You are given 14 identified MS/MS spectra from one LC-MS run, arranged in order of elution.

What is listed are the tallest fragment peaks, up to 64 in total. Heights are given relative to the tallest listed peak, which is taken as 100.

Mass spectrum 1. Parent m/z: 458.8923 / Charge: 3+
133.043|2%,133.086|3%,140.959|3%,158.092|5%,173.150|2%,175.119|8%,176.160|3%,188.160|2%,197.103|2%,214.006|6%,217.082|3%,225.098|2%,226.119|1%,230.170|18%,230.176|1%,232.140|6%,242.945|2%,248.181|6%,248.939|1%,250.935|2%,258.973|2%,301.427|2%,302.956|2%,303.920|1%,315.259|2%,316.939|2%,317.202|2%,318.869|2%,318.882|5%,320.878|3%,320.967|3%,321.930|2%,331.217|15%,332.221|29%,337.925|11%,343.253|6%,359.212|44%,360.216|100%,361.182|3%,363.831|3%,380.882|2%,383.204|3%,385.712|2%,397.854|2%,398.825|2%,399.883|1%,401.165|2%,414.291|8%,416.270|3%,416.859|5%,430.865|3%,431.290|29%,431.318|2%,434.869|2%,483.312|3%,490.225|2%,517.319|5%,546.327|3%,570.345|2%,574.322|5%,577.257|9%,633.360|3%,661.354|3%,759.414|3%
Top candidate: (+229.16)-LAC(+57.02)SHSEEGR (probable, 90%)
Assignments:
| m/z | ion |
|---|---|
| 230.170 | cleaved tag |
| 577.257 | y5 |
| 175.119 | y1 |
| 414.291 | b2 |
| 232.140 | y2 |
| 343.253 | b1 |
| 158.092 | y1-NH3 |
| 574.322 | b3 |
| 633.360 | a4 |
| 361.182 | y3 |
| 661.354 | b4 |
| 546.327 | a3 |
| 133.043 | immonium C(cam) |
| 490.225 | y4 |
| 315.259 | a1 |

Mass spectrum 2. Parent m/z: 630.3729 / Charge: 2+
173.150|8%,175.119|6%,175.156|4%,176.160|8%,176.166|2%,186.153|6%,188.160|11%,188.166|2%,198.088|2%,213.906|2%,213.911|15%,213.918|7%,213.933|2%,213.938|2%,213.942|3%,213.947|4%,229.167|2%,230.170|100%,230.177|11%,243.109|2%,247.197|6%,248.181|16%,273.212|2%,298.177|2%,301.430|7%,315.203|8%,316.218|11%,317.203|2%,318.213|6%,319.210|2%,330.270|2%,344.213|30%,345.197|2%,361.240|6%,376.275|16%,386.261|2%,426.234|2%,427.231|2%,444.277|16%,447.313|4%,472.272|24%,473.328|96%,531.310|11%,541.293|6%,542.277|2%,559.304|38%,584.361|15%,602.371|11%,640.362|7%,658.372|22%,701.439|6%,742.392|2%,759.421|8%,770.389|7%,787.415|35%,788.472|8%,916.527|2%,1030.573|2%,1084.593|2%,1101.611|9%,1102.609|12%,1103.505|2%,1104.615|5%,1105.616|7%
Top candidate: (+229.16)-NQSVEPK(+229.16) (secure, 99%)
Assignments:
| m/z | ion |
|---|---|
| 230.170 | cleaved tag |
| 473.328 | y2 |
| 559.304 | b3 |
| 787.415 | b5 |
| 344.213 | b1 |
| 472.272 | b2 |
| 658.372 | b4 |
| 444.277 | a2 |
| 376.275 | y1 |
| 584.361 | y3-H2O |
| 602.371 | y3 |
| 316.218 | a1 |
| 531.310 | a3 |
| 759.421 | a5 |
| 788.472 | y5 |
| 640.362 | b4-H2O |
| 770.389 | b5-NH3 |
| 541.293 | b3-H2O |
| 701.439 | y4 |
| 542.277 | b3-NH3 |
| 916.527 | y6 |

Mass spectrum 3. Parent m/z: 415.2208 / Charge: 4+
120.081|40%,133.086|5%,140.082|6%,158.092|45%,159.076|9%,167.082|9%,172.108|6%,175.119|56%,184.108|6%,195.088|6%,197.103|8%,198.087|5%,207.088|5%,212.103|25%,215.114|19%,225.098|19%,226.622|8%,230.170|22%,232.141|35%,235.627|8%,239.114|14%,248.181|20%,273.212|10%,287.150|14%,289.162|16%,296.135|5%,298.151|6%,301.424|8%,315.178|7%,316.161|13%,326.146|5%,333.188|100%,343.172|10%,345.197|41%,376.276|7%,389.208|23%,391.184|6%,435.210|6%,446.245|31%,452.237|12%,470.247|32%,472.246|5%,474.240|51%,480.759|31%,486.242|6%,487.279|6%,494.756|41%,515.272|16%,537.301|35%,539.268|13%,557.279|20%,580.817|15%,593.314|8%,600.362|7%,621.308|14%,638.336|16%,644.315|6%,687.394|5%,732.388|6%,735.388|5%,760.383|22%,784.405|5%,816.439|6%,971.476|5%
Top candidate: (+229.16)-DEFRPNLSHTGR (secure, 99%)
Assignments:
| m/z | ion |
|---|---|
| 333.188 | y3 |
| 175.119 | y1 |
| 474.240 | b2 |
| 158.092 | y1-NH3 |
| 494.756 | b6^2+ |
| 345.197 | b1 |
| 120.081 | immonium F |
| 232.141 | y2 |
| 470.247 | y4 |
| 446.245 | a2 |
| 212.103 | int(PN) |
| 389.208 | b4^2+ |
| 230.170 | cleaved tag |
| 760.383 | b4-NH3 |
| 557.279 | y5 |
| 215.114 | y2-NH3 |
| 225.098 | int(SH) |
| 515.272 | int(FRPN) |
| 621.308 | b3 |
| 239.114 | int(HT) |
| 316.161 | y3-NH3 |
| 539.268 | y5-H2O |
| 452.237 | y4-H2O |
| 159.076 | int(TG) |
| 226.622 | y4-H2O^2+ |
| 593.314 | a3 |
| 197.103 | int(SH-CO) |
| 235.627 | y4^2+ |
| 315.178 | y3-H2O |
| 486.242 | b6-NH3^2+ |
| 184.108 | int(PN-CO) |
| 207.088 | int(SH-H2O) |
| 971.476 | b6-NH3 |
| 326.146 | int(SHT) |
| 784.405 | y7 |
| 296.135 | int(HTG) |

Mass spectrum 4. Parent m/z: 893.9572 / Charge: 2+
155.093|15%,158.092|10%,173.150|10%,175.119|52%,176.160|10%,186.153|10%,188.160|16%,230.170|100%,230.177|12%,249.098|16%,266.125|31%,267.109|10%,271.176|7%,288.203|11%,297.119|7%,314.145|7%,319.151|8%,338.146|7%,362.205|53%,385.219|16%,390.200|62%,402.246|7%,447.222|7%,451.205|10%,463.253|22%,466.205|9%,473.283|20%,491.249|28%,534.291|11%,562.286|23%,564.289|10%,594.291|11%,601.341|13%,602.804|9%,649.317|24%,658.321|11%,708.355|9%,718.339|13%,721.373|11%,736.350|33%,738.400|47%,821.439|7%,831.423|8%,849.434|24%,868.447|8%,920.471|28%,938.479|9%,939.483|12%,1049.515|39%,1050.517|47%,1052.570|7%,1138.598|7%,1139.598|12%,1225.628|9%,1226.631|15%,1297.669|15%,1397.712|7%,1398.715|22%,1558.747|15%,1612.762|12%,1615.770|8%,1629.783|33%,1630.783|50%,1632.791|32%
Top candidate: (+229.16)-C(+57.02)TASSLAEHQANLR (secure, 99%)
Assignments:
| m/z | ion |
|---|---|
| 230.170 | cleaved tag |
| 390.200 | b1 |
| 362.205 | a1 |
| 175.119 | y1 |
| 738.400 | y6 |
| 1050.517 | b8 isotope |
| 1049.515 | b8 |
| 736.350 | b5 |
| 266.125 | int(HQ) |
| 920.471 | b7 |
| 491.249 | b2 |
| 849.434 | b6 |
| 649.317 | b4 |
| 562.286 | b3 |
| 463.253 | a2 |
| 473.283 | y4 |
| 249.098 | int(EH-H2O) |
| 385.219 | y3-NH3 |
| 601.341 | y5 |
| 718.339 | b5-H2O |
| 288.203 | y2 |
| 721.373 | y6-NH3 |
| 534.291 | a3 |
| 158.092 | y1-NH3 |
| 267.109 | int(EH) |
| 451.205 | int(HQAN) |
| 938.479 | y8 |
| 466.205 | int(AEHQ) |
| 708.355 | a5 |
| 1225.628 | y11 |
| 831.423 | b6-H2O |
| 1397.712 | y13 |
| 821.439 | a6 |
| 402.246 | y3 |
| 1138.598 | y10 |
| 338.146 | int(AEH) |
| 314.145 | int(QAN) |
| 271.176 | y2-NH3 |

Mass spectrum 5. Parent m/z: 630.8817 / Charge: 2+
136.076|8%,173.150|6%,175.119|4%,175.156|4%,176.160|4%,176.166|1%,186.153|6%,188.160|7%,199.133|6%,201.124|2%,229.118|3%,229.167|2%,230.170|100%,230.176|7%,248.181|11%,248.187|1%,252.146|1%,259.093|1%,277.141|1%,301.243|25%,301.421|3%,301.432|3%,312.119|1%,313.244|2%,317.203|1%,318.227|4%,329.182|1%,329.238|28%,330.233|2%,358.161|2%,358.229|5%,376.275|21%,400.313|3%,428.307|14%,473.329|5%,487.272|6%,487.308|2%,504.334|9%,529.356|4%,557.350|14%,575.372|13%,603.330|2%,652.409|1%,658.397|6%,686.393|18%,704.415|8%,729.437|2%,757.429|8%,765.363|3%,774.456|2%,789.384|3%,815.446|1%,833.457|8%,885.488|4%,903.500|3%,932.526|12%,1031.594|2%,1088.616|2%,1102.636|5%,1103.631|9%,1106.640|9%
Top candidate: (+229.16)-VVEEAQK(+229.16) (secure, 99%)
Assignments:
| m/z | ion |
|---|---|
| 230.170 | cleaved tag |
| 329.238 | b1 |
| 301.243 | a1 |
| 376.275 | y1 |
| 686.393 | b4 |
| 428.307 | b2 |
| 557.350 | b3 |
| 575.372 | y3 |
| 932.526 | y6 |
| 504.334 | y2 |
| 757.429 | b5 |
| 704.415 | y4 |
| 833.457 | y5 |
| 658.397 | a4 |
| 885.488 | b6 |
| 529.356 | a3 |
| 400.313 | a2 |
| 229.118 | int(VE) |
| 358.161 | int(VEE) |
| 487.308 | y2-NH3 |
| 201.124 | int(VE-CO) |
| 729.437 | a5 |
| 815.446 | y5-H2O |
| 259.093 | int(EE) |

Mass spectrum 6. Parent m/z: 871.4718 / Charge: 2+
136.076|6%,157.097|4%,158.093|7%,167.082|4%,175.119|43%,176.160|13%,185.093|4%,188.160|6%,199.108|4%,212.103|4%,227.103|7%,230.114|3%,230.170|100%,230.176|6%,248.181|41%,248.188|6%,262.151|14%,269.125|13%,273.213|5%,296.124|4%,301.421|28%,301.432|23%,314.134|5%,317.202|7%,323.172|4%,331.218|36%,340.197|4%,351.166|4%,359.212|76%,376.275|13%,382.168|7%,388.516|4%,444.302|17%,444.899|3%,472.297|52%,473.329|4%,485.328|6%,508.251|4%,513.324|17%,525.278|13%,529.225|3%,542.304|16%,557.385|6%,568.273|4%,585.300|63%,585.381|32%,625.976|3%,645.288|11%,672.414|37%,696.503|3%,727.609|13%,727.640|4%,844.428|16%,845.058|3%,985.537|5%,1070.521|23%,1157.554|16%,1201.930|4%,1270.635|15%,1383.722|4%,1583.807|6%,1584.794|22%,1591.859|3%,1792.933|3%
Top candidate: (+229.16)-EILSPESQSPNGVR (secure, 99%)
Assignments:
| m/z | ion |
|---|---|
| 230.170 | cleaved tag |
| 359.212 | b1 |
| 472.297 | b2 |
| 175.119 | y1 |
| 672.414 | b4 |
| 331.218 | a1 |
| 585.381 | b3 |
| 1070.521 | y10 |
| 444.302 | a2 |
| 1157.554 | y11 |
| 542.304 | y5 |
| 844.428 | y8 |
| 1270.635 | y12 |
| 269.125 | int(PNG) |
| 525.278 | y5-NH3 |
| 158.093 | y1-NH3 |
| 227.103 | int(PE) |
| 557.385 | a3 |
| 314.134 | int(SPE) |
| 985.537 | b7 |
| 199.108 | int(PE-CO) |
| 212.103 | int(PN) |
| 296.124 | int(SPE-H2O) |
| 1383.722 | y13 |
| 157.097 | int(GV) |
| 185.093 | int(SP) |
| 167.082 | int(SP-H2O) |
| 529.225 | int(PESQS) |

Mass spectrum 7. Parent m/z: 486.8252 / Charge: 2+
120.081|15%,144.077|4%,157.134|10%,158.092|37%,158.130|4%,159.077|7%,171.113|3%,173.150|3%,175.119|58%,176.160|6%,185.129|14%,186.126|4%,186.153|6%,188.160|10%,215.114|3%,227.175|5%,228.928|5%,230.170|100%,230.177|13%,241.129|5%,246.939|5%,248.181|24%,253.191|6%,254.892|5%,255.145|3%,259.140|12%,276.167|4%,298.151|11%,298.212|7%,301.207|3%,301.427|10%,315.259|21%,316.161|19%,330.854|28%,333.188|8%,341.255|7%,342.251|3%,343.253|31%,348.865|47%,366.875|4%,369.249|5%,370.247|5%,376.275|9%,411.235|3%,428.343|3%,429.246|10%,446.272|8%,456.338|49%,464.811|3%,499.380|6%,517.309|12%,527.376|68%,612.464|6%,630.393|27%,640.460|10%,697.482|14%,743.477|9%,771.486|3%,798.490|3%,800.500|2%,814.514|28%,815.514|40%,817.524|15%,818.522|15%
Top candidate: (+229.16)-ILAIGTR (secure, 99%)
Assignments:
| m/z | ion |
|---|---|
| 230.170 | cleaved tag |
| 527.376 | b3 |
| 175.119 | y1 |
| 456.338 | b2 |
| 158.092 | y1-NH3 |
| 343.253 | b1 |
| 630.393 | y6 |
| 315.259 | a1 |
| 316.161 | y3-NH3 |
| 697.482 | b5 |
| 185.129 | int(LA) |
| 259.140 | y2-NH3 |
| 517.309 | y5 |
| 640.460 | b4 |
| 157.134 | int(LA-CO) |
| 429.246 | y4-NH3 |
| 333.188 | y3 |
| 446.272 | y4 |
| 298.212 | int(LAI) |
| 159.077 | int(GT) |
| 499.380 | a3 |
| 612.464 | a4 |
| 276.167 | y2 |
| 428.343 | a2 |
| 171.113 | int(IG) |

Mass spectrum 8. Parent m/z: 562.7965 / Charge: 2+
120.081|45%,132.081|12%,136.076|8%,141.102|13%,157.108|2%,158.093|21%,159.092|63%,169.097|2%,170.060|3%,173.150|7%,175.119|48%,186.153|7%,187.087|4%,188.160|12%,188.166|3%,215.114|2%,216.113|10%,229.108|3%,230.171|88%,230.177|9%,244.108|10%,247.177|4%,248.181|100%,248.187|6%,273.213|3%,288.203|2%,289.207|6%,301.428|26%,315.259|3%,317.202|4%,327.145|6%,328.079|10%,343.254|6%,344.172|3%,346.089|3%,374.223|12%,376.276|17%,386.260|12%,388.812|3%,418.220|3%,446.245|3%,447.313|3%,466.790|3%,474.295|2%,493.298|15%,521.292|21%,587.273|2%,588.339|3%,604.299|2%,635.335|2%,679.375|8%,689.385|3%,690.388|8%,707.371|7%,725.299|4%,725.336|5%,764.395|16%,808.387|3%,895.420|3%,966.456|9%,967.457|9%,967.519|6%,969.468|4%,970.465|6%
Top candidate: (+229.16)-SGFWGWR (secure, 99%)
Assignments:
| m/z | ion |
|---|---|
| 230.171 | cleaved tag |
| 159.092 | immonium W |
| 175.119 | y1 |
| 120.081 | immonium F |
| 521.292 | b3 |
| 158.093 | y1-NH3 |
| 764.395 | b5 |
| 493.298 | a3 |
| 374.223 | b2 |
| 679.375 | a4 |
| 707.371 | b4 |
| 289.207 | a1 |
| 317.202 | b1 |
| 808.387 | y6 |
| 418.220 | y3 |
| 344.172 | y2-NH3 |
| 587.273 | y4-NH3 |
| 604.299 | y4 |
| 157.108 | y1-H2O |

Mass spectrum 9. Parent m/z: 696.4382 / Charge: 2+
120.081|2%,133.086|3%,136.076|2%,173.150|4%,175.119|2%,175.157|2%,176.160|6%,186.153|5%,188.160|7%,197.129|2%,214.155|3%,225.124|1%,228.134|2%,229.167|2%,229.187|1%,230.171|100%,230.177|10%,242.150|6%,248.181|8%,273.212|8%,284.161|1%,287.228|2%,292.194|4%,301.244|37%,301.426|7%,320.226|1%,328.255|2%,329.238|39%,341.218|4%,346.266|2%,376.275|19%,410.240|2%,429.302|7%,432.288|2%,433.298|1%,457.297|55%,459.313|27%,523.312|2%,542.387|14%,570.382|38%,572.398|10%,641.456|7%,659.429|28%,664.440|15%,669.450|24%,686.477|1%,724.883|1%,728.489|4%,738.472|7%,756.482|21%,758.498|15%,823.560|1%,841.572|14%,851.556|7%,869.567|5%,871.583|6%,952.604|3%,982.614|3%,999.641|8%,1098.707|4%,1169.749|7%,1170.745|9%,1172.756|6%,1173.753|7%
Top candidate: (+229.16)-VQLVSIM(+15.99)K(+229.16) (secure, 99%)
Assignments:
| m/z | ion |
|---|---|
| 230.171 | cleaved tag |
| 457.297 | b2 |
| 329.238 | b1 |
| 570.382 | b3 |
| 301.244 | a1 |
| 659.429 | y4-CH4SO |
| 459.313 | y2-CH4SO |
| 669.450 | b4 |
| 756.482 | b5 |
| 376.275 | y1 |
| 664.440 | parent-CH4SO^2+ |
| 758.498 | y5-CH4SO |
| 542.387 | a3 |
| 841.572 | a6 |
| 572.398 | y3-CH4SO |
| 999.641 | y7-CH4SO |
| 851.556 | b6-H2O |
| 738.472 | b5-H2O |
| 641.456 | a4 |
| 429.302 | a2 |
| 871.583 | y6-CH4SO |
| 242.150 | int(QL) |
| 869.567 | b6 |
| 728.489 | a5 |
| 341.218 | int(QLV) |
| 214.155 | int(QL-CO) |
| 952.604 | b7-CH4SO |
| 523.312 | y2 |

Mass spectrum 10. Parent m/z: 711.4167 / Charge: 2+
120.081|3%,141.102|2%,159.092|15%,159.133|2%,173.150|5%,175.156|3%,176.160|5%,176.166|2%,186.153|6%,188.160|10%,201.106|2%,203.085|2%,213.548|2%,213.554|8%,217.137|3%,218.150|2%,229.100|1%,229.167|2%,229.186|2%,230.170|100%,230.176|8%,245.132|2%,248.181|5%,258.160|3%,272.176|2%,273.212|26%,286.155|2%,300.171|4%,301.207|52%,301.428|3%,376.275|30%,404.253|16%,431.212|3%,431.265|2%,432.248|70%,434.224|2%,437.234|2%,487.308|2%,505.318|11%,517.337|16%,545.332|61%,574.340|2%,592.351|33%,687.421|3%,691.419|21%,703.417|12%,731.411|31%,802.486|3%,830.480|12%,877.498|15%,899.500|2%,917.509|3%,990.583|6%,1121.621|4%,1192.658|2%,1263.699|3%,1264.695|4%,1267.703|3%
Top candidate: (+229.16)-AMLWVSEK(+229.16) (secure, 99%)
Assignments:
| m/z | ion |
|---|---|
| 230.170 | cleaved tag |
| 432.248 | b2 |
| 545.332 | b3 |
| 301.207 | b1 |
| 592.351 | y3 |
| 731.411 | b4 |
| 376.275 | y1 |
| 273.212 | a1 |
| 691.419 | y4 |
| 517.337 | a3 |
| 404.253 | a2 |
| 159.092 | immonium W |
| 877.498 | y5 |
| 703.417 | a4 |
| 830.480 | b5 |
| 505.318 | y2 |
| 990.583 | y6 |
| 1121.621 | y7 |
| 300.171 | int(LW) |
| 431.212 | int(MLW) |
| 217.137 | int(ML-CO) |
| 258.160 | int(WV-CO) |
| 917.509 | b6 |
| 802.486 | a5 |
| 245.132 | int(ML) |
| 574.340 | y3-H2O |
| 487.308 | y2-H2O |
| 899.500 | b6-H2O |
| 286.155 | int(WV) |
| 272.176 | int(LW-CO) |

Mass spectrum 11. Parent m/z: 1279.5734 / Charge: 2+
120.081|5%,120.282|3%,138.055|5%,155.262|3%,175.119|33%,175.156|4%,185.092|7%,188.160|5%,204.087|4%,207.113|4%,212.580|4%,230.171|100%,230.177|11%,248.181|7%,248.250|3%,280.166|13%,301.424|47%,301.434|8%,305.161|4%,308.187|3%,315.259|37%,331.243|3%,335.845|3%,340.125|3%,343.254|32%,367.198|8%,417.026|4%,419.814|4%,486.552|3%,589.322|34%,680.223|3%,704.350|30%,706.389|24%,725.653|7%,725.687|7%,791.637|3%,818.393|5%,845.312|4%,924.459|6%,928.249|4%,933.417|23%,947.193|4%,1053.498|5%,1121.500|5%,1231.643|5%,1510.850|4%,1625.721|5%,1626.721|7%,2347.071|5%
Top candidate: (+229.16)-LMDDNDSENNQESMPSLSFR (probable, 90%)
Assignments:
| m/z | ion |
|---|---|
| 230.171 | cleaved tag |
| 315.259 | a1 |
| 589.322 | b3 |
| 175.119 | y1 |
| 343.254 | b1 |
| 704.350 | b4 |
| 706.389 | y6 |
| 933.417 | b6 |
| 1626.721 | y14 isotope |
| 185.092 | int(PS) |
| 924.459 | y8 |
| 818.393 | b5 |
| 1625.721 | y14 |
| 1053.498 | y9 |
| 120.081 | immonium F |
| 305.161 | y2-NH3 |

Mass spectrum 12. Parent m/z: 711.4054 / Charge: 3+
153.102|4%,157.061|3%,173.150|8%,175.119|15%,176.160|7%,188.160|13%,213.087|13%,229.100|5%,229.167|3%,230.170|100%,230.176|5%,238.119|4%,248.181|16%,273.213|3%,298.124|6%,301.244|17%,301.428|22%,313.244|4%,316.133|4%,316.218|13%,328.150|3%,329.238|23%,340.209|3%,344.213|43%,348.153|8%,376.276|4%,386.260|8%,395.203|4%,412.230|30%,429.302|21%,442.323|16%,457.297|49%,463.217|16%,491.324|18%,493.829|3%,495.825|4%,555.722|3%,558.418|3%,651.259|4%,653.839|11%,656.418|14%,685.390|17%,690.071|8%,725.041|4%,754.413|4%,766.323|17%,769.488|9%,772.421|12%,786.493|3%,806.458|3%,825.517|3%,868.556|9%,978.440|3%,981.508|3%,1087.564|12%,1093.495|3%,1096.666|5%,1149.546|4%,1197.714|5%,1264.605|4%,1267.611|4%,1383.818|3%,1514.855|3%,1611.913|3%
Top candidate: (+229.16)-NLPMSVTDIVK(+229.16)PGM(+15.99)R (probable, 90%)
Assignments:
| m/z | ion |
|---|---|
| 230.170 | cleaved tag |
| 457.297 | b2 |
| 344.213 | b1 |
| 412.230 | y4-CH4SO |
| 429.302 | a2 |
| 685.390 | b4 |
| 175.119 | y1 |
| 316.218 | a1 |
| 1087.564 | b8 |
| 772.421 | b5 |
| 769.488 | y5-CH4SO |
| 868.556 | y6-CH4SO |
| 690.071 | parent-CH4SO^3+ |
| 298.124 | int(PMS-H2O) |
| 1197.714 | y9-CH4SO |
| 1096.666 | y8-CH4SO |
| 754.413 | b5-H2O |
| 316.133 | int(PMS) |
| 1514.855 | y12-CH4SO |
| 1383.818 | y11-CH4SO |
| 1611.913 | y13-CH4SO |

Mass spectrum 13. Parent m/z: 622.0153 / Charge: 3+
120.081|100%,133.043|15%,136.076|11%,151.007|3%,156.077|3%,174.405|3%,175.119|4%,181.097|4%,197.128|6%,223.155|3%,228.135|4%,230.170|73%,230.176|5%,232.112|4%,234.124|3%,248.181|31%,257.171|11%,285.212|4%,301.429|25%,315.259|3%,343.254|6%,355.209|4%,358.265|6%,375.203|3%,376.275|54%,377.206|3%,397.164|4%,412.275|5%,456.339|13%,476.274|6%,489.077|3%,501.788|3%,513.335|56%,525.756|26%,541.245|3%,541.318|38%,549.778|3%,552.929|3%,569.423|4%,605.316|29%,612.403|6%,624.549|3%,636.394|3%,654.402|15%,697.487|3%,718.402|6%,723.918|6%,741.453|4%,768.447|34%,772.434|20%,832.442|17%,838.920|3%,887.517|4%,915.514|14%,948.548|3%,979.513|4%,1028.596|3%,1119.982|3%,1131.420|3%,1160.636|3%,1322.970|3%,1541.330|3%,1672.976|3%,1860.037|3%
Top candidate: (+229.16)-M(+15.99)VEINFLC(+57.02)VHK(+229.16) (secure, 99%)
Assignments:
| m/z | ion |
|---|---|
| 120.081 | immonium F |
| 230.170 | cleaved tag |
| 513.335 | y2 |
| 376.275 | y1 |
| 541.318 | b3-CH4SO |
| 768.447 | b5-CH4SO |
| 605.316 | b3 |
| 772.434 | y4 |
| 832.442 | b5 |
| 133.043 | immonium C(cam) |
| 654.402 | b4-CH4SO |
| 915.514 | b6-CH4SO |
| 257.171 | y2^2+ |
| 612.403 | y3 |
| 718.402 | b4 |
| 476.274 | b2 |
| 358.265 | y1-H2O |
| 412.275 | b2-CH4SO |
| 228.135 | int(IN) |
| 397.164 | int(C(+57.02)VH) |
| 979.513 | b6 |
| 377.206 | b1 |
| 375.203 | int(INF) |
| 1028.596 | b7-CH4SO |

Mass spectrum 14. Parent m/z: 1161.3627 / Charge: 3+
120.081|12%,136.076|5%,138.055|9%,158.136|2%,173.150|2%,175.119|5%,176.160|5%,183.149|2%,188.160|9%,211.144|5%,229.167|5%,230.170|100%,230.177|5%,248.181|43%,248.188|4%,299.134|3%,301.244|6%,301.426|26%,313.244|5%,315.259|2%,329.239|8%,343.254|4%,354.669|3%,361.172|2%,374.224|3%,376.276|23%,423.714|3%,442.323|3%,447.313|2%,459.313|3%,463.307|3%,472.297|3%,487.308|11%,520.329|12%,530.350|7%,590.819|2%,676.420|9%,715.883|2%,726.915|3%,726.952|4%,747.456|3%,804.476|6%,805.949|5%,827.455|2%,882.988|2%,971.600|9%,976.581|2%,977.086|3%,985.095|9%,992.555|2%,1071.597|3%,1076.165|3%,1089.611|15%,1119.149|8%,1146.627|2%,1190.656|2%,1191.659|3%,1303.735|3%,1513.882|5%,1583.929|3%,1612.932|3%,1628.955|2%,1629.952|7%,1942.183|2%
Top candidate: (+229.16)-VIQLNREELSSLK(+229.16)PILTPSTGAGVGSK(+229.16) (secure, 99%)
Assignments:
| m/z | ion |
|---|---|
| 230.170 | cleaved tag |
| 376.276 | y1 |
| 1089.611 | y10 |
| 520.329 | y3 |
| 676.420 | y5 |
| 985.095 | b13^2+ |
| 329.239 | b1 |
| 804.476 | y7 |
| 301.244 | a1 |
| 1513.882 | y14 |
| 1303.735 | y12 |
| 977.086 | b13-NH3^2+ isotope |
| 442.323 | b2 |
| 463.307 | y2 |
| 747.456 | y6 |
| 1071.597 | y10-H2O |
| 1191.659 | y11 isotope |
| 992.555 | y9 |
| 1190.656 | y11 |
| 976.581 | b13-NH3^2+ |

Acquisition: The sample under study is from Mus musculus. Conditions of this sample: run type: fraction series; material: hippocampus; time: 12 months of age; extract: RIPA-insoluble fraction (8 M urea, 2% SDS); tmt mix: wild type and N40K transgenic; fraction: 33. The digestion used trypsin. Instrument: Q Exactive HF; fragmentation: HCD.